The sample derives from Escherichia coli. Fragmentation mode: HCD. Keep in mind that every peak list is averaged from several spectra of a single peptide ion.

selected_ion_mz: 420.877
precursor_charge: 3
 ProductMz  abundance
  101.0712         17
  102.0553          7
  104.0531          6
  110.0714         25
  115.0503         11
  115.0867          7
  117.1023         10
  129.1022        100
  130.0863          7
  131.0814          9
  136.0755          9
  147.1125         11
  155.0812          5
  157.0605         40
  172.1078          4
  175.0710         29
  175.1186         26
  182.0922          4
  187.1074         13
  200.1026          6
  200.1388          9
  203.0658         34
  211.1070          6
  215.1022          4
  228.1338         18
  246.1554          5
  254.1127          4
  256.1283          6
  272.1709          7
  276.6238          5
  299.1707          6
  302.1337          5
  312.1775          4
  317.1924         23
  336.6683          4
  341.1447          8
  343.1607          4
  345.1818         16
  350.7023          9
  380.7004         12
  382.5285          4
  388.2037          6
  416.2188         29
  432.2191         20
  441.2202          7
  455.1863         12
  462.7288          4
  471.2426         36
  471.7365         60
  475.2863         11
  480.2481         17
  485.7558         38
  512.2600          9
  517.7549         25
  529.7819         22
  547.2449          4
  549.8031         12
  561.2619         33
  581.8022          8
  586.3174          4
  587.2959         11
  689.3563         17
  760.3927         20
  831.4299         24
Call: SDVQAAKD(me)DAAR - 0.70 / SDVQAAK(me)DDAAR - 0.25
Species: Escherichia coli
Peak assignments under the best match:
  101.0712 imm(Q)
  172.1078 internal QA-CO
  175.0710 a2
  175.1186 y1
  187.1074 internal DV-CO
  200.1026 internal QA
  200.1388 internal AK
  203.0658 b2
  215.1022 internal DV
  228.1338 internal VQ
  246.1554 y2
  299.1707 internal VQA
  302.1337 b3
  317.1924 y3
  336.6683 y6-NH3(2+)
  343.1607 internal DVQ
  345.1818 y6(2+)
  380.7004 y7(2+)
  416.2188 y8(2+)
  432.2191 y4
  471.2426 y9-H2O(2+)
  471.7365 y9-NH3(2+)
  480.2481 y9(2+)
  529.7819 y10(2+)
  561.2619 y5
  587.2959 y11(2+)
  689.3563 y6
  760.3927 y7
  831.4299 y8